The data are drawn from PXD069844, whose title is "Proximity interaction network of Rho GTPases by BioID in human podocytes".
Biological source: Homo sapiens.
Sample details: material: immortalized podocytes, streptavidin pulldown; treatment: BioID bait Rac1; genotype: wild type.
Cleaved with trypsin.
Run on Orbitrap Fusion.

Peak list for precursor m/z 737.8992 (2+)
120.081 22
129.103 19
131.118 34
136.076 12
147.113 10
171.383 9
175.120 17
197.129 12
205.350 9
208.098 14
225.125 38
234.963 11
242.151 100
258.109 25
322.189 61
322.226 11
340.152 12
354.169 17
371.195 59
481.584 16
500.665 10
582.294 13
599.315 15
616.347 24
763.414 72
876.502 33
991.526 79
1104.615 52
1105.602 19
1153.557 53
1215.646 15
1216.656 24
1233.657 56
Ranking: {"LQEIDIFNNQLK": "99%"}
Molecular formula: C66H107N17O21 | Bond coverage: 7 of 11 | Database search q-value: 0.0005 | Protein match: Intersectin-1 (ITSN1, Q15811) | Residues: 597-608 | Taxon: Homo sapiens | Neutral mass: 1473.784 Da | Order not fixed by the main ion series: L1-Q2, N8-L11
Assignments: 120.081 imm(F), 129.103 y1-H2O, 147.113 y1, 225.125 b2-NH3, 242.151 b2, 258.109 int(QE), 354.169 b3-NH3, 371.195 b3, 599.315 b5, 616.347 y5, 763.414 y6, 876.502 y7, 991.526 y8, 1104.615 y9, 1215.646 y10-H2O, 1233.657 y10